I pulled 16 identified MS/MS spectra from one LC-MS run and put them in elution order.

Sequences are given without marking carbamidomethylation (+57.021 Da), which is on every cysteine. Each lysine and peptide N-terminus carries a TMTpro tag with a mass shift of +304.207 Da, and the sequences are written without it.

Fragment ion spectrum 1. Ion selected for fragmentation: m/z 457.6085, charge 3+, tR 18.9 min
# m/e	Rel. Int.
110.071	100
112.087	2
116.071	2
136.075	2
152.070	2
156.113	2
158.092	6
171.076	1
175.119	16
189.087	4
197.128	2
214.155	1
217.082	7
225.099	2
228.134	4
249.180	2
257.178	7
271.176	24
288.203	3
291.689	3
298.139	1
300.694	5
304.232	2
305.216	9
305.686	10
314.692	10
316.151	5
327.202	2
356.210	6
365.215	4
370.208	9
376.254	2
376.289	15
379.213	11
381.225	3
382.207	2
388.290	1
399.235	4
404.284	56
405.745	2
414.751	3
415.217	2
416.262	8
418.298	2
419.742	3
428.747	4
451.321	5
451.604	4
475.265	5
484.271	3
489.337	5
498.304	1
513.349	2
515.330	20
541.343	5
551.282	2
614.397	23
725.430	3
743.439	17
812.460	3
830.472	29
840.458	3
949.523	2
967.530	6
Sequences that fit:
1. VHSEVVQIR, probability 99%
Peak identities: imm H at 110.071, imm R-NH3 at 112.087, y1-NH3+ at 158.092, y1+ at 175.119, SE-CO internal at 189.087, SE internal at 217.082, HS internal at 225.099, VQ internal at 228.134, b2++ at 271.176, y2+ at 288.203, SEV-H2O internal at 298.139, cleaved tag at 305.216, b3-H2O++ at 305.686, b3++ at 314.692, SEV internal at 316.151, VVQ internal at 327.202, b4-H2O++ at 370.208, a1+ at 376.289, b4++ at 379.213, y3-NH3+ at 399.235, b1+ at 404.284, SEVV internal at 415.217, y3+ at 416.262, b5-H2O++ at 419.742, b5++ at 428.747, p-H2O+++ at 451.604, y8-H2O++ at 475.265, y8++ at 484.271, y4-NH3+ at 498.304, a2+ at 513.349, y4+ at 515.330, b2+ at 541.343, y5+ at 614.397, y6-H2O+ at 725.430, y6+ at 743.439, y7-H2O+ at 812.460, y7+ at 830.472, y8-H2O+ at 949.523, y8+ at 967.530

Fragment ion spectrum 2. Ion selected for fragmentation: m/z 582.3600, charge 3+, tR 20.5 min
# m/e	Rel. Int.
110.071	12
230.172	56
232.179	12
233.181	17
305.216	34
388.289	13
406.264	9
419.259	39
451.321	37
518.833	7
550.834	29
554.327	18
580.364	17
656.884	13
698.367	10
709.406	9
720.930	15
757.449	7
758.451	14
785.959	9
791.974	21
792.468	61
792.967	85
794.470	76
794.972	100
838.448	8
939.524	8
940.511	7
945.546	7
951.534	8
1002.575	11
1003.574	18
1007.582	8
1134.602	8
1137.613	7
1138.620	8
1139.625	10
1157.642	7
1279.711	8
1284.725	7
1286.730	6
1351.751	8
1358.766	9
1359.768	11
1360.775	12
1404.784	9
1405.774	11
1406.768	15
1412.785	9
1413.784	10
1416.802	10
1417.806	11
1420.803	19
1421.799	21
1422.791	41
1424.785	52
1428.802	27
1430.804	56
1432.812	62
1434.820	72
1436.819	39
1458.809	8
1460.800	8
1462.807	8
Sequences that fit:
1. GKLEEEK, probability 85%
2. anything else, probability 15%
Peak identities: cleaved tag at 305.216, y1+ at 451.321, b4++ at 518.833, y2+ at 580.364, y3+ at 709.406, y4+ at 838.448, y5+ at 951.534

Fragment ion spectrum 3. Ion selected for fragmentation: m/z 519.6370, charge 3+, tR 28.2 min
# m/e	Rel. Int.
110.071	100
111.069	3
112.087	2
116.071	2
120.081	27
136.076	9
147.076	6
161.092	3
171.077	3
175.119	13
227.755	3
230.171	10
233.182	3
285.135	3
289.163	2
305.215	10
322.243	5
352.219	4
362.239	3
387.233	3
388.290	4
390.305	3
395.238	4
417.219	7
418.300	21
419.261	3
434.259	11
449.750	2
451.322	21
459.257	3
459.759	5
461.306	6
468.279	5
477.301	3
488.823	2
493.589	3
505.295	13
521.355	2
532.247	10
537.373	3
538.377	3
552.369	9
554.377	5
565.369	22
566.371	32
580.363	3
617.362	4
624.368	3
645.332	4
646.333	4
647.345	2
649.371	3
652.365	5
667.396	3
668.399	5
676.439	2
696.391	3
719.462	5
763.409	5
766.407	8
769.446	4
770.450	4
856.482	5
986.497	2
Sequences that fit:
1. LFHSTDTK, probability 98%
Peak identities: imm H at 110.071, imm F at 120.081, FH internal at 285.135, cleaved tag at 305.215, a1+ at 390.305, b4++ at 395.238, b1+ at 418.300, y1+ at 451.322, a2+ at 537.373, y2+ at 552.369, b2+ at 565.369, y3+ at 667.396

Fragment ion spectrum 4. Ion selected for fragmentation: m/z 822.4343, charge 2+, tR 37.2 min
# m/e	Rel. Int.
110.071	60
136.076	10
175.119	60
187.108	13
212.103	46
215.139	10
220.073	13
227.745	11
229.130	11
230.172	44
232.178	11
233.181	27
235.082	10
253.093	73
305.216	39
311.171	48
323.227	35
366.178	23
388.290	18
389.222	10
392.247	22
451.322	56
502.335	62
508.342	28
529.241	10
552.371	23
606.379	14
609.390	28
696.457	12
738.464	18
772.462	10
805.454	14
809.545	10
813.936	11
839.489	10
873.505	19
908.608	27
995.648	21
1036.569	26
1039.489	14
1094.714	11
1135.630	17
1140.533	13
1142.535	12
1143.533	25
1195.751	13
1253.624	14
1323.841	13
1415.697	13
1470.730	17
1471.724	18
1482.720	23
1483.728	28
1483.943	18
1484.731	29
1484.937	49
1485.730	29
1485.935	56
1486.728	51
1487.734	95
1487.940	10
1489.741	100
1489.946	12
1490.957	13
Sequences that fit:
1. SLTSCSSDITLR, probability 90%
Peak identities: y1+ at 175.119, cleaved tag at 305.216, b1+ at 392.247, y4+ at 502.335, b3+ at 606.379, b8+ at 1142.535

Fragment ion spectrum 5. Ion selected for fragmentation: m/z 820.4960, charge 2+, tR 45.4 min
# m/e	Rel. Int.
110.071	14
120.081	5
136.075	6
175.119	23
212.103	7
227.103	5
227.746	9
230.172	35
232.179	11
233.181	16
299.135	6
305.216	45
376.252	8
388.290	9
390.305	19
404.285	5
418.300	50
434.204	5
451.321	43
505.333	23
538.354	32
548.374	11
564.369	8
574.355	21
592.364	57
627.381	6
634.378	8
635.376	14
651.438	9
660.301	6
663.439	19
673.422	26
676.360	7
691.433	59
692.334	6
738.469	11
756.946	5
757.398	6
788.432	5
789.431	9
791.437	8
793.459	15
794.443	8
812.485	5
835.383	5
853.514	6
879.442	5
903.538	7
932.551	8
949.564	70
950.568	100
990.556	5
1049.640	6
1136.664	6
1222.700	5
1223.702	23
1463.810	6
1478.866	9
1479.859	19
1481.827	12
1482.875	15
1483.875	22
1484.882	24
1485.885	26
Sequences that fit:
1. ISSVPNSLSK, probability 99%
Peak identities: PN internal at 212.103, PNS internal at 299.135, cleaved tag at 305.216, a1+ at 390.305, b1+ at 418.300, y1+ at 451.321, b2+ at 505.333, y2+ at 538.354, a3+ at 564.369, b3-H2O+ at 574.355, b3+ at 592.364, y3+ at 651.438, a4+ at 663.439, b4-H2O+ at 673.422, b4+ at 691.433, y4+ at 738.469, y6+ at 949.564, y9+ at 1222.700

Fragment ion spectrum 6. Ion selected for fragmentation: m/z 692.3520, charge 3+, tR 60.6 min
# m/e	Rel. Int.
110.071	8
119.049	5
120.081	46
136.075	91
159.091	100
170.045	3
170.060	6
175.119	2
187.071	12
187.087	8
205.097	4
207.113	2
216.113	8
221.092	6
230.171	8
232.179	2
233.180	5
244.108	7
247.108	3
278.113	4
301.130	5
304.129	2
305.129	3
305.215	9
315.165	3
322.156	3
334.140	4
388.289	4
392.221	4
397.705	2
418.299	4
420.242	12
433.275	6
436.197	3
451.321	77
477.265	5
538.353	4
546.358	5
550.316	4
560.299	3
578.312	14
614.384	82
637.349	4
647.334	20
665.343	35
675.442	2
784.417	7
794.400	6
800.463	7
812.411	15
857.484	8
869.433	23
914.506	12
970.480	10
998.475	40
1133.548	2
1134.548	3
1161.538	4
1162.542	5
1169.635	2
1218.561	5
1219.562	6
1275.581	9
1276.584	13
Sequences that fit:
1. DGTSFGEYGGWYK, probability 99%
Peak identities: imm F at 120.081, imm Y at 136.075, imm W at 159.091, GE internal at 187.071, FG internal at 205.097, GW-CO internal at 216.113, YG internal at 221.092, GW internal at 244.108, YGG internal at 278.113, GGW internal at 301.130, cleaved tag at 305.215, FGE internal at 334.140, y3-NH3++ at 392.221, b1+ at 420.242, y1+ at 451.321, b2+ at 477.265, a3+ at 550.316, b3-H2O+ at 560.299, b3+ at 578.312, y2+ at 614.384, a4+ at 637.349, b4-H2O+ at 647.334, b4+ at 665.343, a5+ at 784.417, b5-H2O+ at 794.400, y3+ at 800.463, b5+ at 812.411, y4+ at 857.484, b6+ at 869.433, y5+ at 914.506, a7+ at 970.480, b7+ at 998.475, a8+ at 1133.548, a8+ isotope at 1134.548, b8+ at 1161.538, b8+ isotope at 1162.542, b9+ at 1218.561, b9+ isotope at 1219.562, b10+ at 1275.581, b10+ isotope at 1276.584

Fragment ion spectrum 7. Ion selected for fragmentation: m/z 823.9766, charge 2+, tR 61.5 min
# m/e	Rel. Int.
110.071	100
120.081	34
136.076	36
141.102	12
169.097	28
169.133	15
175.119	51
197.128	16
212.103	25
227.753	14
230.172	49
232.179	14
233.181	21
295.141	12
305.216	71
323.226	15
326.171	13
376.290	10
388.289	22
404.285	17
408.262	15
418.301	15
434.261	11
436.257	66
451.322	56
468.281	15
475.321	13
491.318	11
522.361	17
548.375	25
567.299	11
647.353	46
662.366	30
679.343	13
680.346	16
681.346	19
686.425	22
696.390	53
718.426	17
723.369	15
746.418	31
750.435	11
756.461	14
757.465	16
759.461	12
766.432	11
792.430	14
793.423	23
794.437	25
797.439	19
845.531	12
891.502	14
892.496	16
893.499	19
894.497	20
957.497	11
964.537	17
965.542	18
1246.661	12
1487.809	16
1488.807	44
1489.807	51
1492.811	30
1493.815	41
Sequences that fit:
1. MENLVAYAK, probability 98%
Peak identities: imm Y at 136.076, cleaved tag at 305.216, a1+ at 408.262, b1+ at 436.257, y1+ at 451.322, y2+ at 522.361, b3+ at 679.343, y4+ at 756.461, b4+ at 792.430, b5+ at 891.502

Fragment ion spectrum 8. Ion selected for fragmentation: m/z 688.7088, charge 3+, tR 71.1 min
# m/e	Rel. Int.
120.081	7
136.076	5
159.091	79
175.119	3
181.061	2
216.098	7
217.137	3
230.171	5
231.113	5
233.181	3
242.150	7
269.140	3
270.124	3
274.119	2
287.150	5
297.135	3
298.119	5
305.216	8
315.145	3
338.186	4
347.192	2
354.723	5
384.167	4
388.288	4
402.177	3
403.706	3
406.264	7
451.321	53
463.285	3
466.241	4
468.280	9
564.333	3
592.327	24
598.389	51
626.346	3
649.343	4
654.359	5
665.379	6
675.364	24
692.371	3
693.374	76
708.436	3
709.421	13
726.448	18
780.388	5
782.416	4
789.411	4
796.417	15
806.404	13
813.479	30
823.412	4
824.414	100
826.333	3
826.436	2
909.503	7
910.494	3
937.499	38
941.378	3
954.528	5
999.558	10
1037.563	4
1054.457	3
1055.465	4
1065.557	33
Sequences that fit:
1. TGETMIQWSQFK, probability 99%
Peak identities: imm F at 120.081, imm W at 159.091, SQ internal at 216.098, IQ internal at 242.150, WS internal at 274.119, QW-CO internal at 287.150, cleaved tag at 305.216, QW internal at 315.145, QWS-H2O internal at 384.167, QWS internal at 402.177, b1+ at 406.264, y1+ at 451.321, b2+ at 463.285, a3+ at 564.333, b3+ at 592.327, y2+ at 598.389, a4+ at 665.379, b4-H2O+ at 675.364, b4+ at 693.374, y3-H2O+ at 708.436, y3-NH3+ at 709.421, y3+ at 726.448, a5+ at 796.417, b5-H2O+ at 806.404, y4+ at 813.479, b5+ at 824.414, a6+ at 909.503, b6+ at 937.499, y5+ at 999.558, a7+ at 1037.563, b7+ at 1065.557

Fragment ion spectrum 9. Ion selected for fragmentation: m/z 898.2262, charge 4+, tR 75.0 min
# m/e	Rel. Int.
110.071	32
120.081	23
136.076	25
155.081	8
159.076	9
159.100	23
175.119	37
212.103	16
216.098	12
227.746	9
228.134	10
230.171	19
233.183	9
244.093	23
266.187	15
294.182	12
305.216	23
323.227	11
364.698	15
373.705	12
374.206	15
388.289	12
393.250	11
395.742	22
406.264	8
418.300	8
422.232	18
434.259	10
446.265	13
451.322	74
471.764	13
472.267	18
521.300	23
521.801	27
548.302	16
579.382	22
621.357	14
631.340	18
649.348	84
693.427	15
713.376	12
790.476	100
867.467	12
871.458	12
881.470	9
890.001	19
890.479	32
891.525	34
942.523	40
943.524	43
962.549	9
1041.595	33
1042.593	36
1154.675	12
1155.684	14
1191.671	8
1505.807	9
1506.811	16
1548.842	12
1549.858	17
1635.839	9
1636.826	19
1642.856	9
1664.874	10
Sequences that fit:
1. ENTPPVVISADQMVNEDSQVQITPNQK, probability 90%
Peak identities: PPV internal at 294.182, cleaved tag at 305.216, PPVV internal at 393.250, y4++ at 395.742, a1+ at 406.264, b1+ at 434.259, y5++ at 446.265, y1+ at 451.322, b2+ at 548.302, y2+ at 579.382, a3+ at 621.357, b3-H2O+ at 631.340, b3+ at 649.348, y3+ at 693.427, y4+ at 790.476, y5+ at 891.525, b6+ at 942.523, b6+ isotope at 943.524, b7+ at 1041.595, b7+ isotope at 1042.593, b8+ at 1154.675, b8+ isotope at 1155.684

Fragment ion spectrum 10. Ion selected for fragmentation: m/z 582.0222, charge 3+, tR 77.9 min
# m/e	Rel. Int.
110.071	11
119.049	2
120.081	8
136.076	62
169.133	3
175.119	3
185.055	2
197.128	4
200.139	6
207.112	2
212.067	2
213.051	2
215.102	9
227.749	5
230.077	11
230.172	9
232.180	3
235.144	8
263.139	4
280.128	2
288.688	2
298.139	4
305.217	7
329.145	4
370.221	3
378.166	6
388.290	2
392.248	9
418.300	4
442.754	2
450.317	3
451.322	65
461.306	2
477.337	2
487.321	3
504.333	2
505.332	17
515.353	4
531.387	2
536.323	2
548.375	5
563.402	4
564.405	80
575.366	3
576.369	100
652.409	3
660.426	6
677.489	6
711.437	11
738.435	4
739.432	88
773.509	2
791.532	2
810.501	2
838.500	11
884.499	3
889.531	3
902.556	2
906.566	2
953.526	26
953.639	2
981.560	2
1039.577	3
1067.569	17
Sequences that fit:
1. SLAYVDNILK, probability 99%
Peak identities: imm Y at 136.076, VD internal at 215.102, DN internal at 230.077, YV-CO internal at 235.144, YV internal at 263.139, cleaved tag at 305.217, VDN internal at 329.145, YVD internal at 378.166, b1+ at 392.248, y1+ at 451.322, a2+ at 477.337, b2-H2O+ at 487.321, b2+ at 505.332, a3+ at 548.375, y2+ at 564.405, b3+ at 576.369, y3+ at 677.489, a4+ at 711.437, b4+ at 739.432, y4+ at 791.532, a5+ at 810.501, b5+ at 838.500, y5-NH3+ at 889.531, y5+ at 906.566, b6+ at 953.526, a7+ at 1039.577, b7+ at 1067.569

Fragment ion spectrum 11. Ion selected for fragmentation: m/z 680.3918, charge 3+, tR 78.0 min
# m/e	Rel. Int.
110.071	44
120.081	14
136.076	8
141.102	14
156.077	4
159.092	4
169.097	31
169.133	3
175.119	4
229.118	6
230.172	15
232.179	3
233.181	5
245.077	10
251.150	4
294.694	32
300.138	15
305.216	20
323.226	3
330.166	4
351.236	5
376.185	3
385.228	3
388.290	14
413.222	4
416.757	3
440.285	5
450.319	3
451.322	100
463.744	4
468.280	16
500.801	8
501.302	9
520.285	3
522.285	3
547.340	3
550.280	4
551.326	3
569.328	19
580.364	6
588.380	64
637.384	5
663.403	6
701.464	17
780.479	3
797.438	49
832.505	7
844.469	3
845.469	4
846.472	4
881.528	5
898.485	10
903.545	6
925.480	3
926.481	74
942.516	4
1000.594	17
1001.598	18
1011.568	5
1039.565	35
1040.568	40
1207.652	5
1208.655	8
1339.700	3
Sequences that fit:
1. YTLDELPAMLHK, probability 99%
Peak identities: imm H at 110.071, imm Y at 136.076, PA-CO internal at 141.102, PA internal at 169.097, LD internal at 229.118, DE internal at 245.077, LH internal at 251.150, y2++ at 294.694, PAM internal at 300.138, cleaved tag at 305.216, TLD internal at 330.166, y3++ at 351.236, LPAM internal at 413.222, y4++ at 416.757, a1+ at 440.285, y1+ at 451.322, b1+ at 468.280, y6++ at 500.801, y6++ isotope at 501.302, PAMLH internal at 550.280, b2+ at 569.328, y2+ at 588.380, y3+ at 701.464, b4+ at 797.438, y4+ at 832.505, a5+ at 898.485, y5+ at 903.545, b5+ at 926.481, y6+ at 1000.594, y6+ isotope at 1001.598, a6+ at 1011.568, b6+ at 1039.565, b6+ isotope at 1040.568, b8+ at 1207.652

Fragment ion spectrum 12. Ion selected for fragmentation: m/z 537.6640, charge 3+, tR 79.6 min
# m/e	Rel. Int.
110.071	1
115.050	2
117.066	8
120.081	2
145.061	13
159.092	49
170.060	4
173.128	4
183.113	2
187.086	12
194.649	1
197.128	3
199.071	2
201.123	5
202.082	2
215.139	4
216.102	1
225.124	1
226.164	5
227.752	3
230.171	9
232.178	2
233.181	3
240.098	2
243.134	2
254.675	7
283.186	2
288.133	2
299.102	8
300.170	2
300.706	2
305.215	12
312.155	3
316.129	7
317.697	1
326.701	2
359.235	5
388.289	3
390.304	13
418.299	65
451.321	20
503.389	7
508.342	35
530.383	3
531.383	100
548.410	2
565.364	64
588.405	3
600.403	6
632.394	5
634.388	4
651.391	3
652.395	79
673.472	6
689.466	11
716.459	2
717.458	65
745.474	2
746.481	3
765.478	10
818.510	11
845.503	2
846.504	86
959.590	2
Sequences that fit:
1. LIWEISGGK, probability 99%
Peak identities: GG internal at 115.050, SG-CO internal at 117.066, SG internal at 145.061, imm W at 159.092, IS-CO internal at 173.128, IS-H2O internal at 183.113, IS internal at 201.123, SGG internal at 202.082, EI-CO internal at 215.139, EI-H2O internal at 225.124, y1++ at 226.164, EI internal at 243.134, y2++ at 254.675, y3++ at 283.186, WE-CO internal at 288.133, IW internal at 300.170, cleaved tag at 305.215, WE internal at 316.129, y4-H2O++ at 317.697, y4++ at 326.701, a1+ at 390.304, b1+ at 418.299, y1+ at 451.321, a2+ at 503.389, y2+ at 508.342, b2+ at 531.383, y3+ at 565.364, y4-H2O+ at 634.388, y4+ at 652.395, a3+ at 689.466, b3+ at 717.458, y5+ at 765.478, a4+ at 818.510, b4+ at 846.504, b5+ at 959.590

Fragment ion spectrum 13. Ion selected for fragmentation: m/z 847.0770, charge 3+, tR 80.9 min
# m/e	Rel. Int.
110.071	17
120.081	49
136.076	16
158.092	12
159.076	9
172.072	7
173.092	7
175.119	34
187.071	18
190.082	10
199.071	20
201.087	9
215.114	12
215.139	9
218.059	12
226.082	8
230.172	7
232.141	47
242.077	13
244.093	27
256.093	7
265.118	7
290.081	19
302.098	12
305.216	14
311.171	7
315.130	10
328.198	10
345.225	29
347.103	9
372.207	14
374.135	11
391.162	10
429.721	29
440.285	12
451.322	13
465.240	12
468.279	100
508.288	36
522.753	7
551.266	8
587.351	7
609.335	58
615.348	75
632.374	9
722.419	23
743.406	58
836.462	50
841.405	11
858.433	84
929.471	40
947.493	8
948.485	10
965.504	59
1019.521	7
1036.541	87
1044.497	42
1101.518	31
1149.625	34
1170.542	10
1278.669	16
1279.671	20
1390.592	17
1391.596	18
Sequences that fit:
1. YFQDADGCELAENITYLGR, probability 99%
Peak identities: imm F at 120.081, imm Y at 136.076, y1-NH3+ at 158.092, DA-CO internal at 159.076, AE-CO internal at 173.092, y1+ at 175.119, DA internal at 187.071, AE internal at 201.087, y2-NH3+ at 215.114, IT internal at 215.139, GC internal at 218.059, y2+ at 232.141, QD internal at 244.093, TY internal at 265.118, CE internal at 290.081, DAD internal at 302.098, cleaved tag at 305.216, QDA internal at 315.130, y3-NH3+ at 328.198, y3+ at 345.225, GCE internal at 347.103, FQD internal at 391.162, a1+ at 440.285, b1+ at 468.279, y4+ at 508.288, a2+ at 587.351, y5+ at 609.335, b2+ at 615.348, y6+ at 722.419, b3+ at 743.406, y7+ at 836.462, b4+ at 858.433, b5+ at 929.471, y8-H2O+ at 947.493, y8-NH3+ at 948.485, y8+ at 965.504, y9-NH3+ at 1019.521, y9+ at 1036.541, b6+ at 1044.497, b7+ at 1101.518, y10+ at 1149.625, y11+ at 1278.669, y11+ isotope at 1279.671, b9+ at 1390.592, b9+ isotope at 1391.596

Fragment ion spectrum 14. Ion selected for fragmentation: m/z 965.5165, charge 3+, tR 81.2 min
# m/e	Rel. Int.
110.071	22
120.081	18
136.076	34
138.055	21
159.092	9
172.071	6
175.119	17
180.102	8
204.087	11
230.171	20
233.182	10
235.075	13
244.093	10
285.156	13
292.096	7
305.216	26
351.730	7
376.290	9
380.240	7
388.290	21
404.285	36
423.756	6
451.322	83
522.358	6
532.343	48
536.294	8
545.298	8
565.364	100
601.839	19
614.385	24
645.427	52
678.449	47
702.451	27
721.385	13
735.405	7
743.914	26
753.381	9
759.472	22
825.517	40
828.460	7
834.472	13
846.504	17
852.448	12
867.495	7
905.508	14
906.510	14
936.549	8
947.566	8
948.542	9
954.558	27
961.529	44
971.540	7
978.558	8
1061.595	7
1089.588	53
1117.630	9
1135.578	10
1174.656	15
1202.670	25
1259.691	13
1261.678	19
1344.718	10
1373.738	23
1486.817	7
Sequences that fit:
1. VQLGGSDQLGNIM[Oxidation]SGYEFINK, probability 99%
Peak identities: imm F at 120.081, imm Y at 136.076, GN internal at 172.071, M[Oxidation]S internal at 235.075, DQ internal at 244.093, LGN internal at 285.156, M[Oxidation]SG internal at 292.096, cleaved tag at 305.216, a1+ at 376.290, b1+ at 404.285, y1+ at 451.322, b2+ at 532.343, y2+ at 565.364, b3+ at 645.427, y3+ at 678.449, b4+ at 702.451, b5+ at 759.472, y4+ at 825.517, b6+ at 846.504, y5-H2O+ at 936.549, y5+ at 954.558, b7+ at 961.529, a8+ at 1061.595, b8+ at 1089.588, y6+ at 1117.630, y7+ at 1174.656, b9+ at 1202.670, b10+ at 1259.691, y8+ at 1261.678, y9-CH4SO+ at 1344.718, b11+ at 1373.738, b12+ at 1486.817

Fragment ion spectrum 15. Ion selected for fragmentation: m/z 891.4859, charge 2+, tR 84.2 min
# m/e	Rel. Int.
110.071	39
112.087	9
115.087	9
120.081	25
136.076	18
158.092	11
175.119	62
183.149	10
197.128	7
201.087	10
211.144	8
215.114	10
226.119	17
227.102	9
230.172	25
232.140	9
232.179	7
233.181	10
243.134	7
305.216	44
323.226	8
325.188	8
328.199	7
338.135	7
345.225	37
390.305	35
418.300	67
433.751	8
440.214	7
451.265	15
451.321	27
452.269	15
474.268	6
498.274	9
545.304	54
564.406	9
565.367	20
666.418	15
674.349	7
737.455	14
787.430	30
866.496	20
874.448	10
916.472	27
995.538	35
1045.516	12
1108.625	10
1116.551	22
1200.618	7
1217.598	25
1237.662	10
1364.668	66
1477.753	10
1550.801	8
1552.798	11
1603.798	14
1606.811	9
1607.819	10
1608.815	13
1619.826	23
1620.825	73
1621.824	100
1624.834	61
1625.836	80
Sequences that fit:
1. IFTAEELEAEIGR, probability 99%
Peak identities: imm R-NH3 at 112.087, imm F at 120.081, y1-NH3+ at 158.092, y1+ at 175.119, AE internal at 201.087, y2-NH3+ at 215.114, y2+ at 232.140, EL internal at 243.134, cleaved tag at 305.216, y3-NH3+ at 328.199, y3+ at 345.225, a1+ at 390.305, b1+ at 418.300, y4+ at 474.268, y5+ at 545.304, b2+ at 565.367, b3+ at 666.418, y6+ at 674.349, b4+ at 737.455, y7+ at 787.430, b5+ at 866.496, y8+ at 916.472, b6+ at 995.538, y9+ at 1045.516, b7+ at 1108.625, y10+ at 1116.551, y11+ at 1217.598, b8+ at 1237.662, y12+ at 1364.668

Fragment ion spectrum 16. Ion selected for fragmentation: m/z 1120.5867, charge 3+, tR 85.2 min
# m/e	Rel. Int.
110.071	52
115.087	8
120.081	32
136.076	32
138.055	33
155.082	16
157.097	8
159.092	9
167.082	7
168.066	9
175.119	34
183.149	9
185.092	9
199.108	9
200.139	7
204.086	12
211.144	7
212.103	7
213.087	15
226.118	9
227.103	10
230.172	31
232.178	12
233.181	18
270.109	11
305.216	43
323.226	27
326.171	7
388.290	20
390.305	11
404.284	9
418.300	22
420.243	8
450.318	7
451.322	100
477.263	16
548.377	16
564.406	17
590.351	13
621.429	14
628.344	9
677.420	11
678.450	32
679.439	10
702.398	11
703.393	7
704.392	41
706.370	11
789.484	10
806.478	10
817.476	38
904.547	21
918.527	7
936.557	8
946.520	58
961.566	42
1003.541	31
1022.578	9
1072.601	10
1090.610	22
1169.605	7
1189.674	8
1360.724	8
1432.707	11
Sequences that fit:
1. GDINIEGPSMNIEGPDLNVEGPEGGLK, probability 99%
Peak identities: GP internal at 155.082, PS-CO internal at 157.097, PS-H2O internal at 167.082, PS internal at 185.092, PE-CO internal at 199.108, PD internal at 213.087, PE internal at 227.103, GPD internal at 270.109, cleaved tag at 305.216, PDL internal at 326.171, y1+ at 451.322, b2+ at 477.263, y2+ at 564.406, b3+ at 590.351, y3+ at 621.429, y4+ at 678.450, b4+ at 704.392, y5-H2O+ at 789.484, b5+ at 817.476, y6+ at 904.547, a6+ at 918.527, b6+ at 946.520, y7+ at 961.566, b7+ at 1003.541, y8-H2O+ at 1072.601, y8+ at 1090.610, b9-H2O+ at 1169.605, y9+ at 1189.674, b11+ at 1432.707

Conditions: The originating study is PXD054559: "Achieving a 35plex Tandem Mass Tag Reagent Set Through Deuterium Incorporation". The sample under study is from Homo sapiens. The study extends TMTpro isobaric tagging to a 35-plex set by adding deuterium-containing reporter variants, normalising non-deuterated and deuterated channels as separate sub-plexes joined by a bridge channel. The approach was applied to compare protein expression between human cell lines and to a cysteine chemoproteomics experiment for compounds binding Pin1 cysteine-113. Sample details: material: cells. Digestion protease: trypsin. Fragmentation: HCD.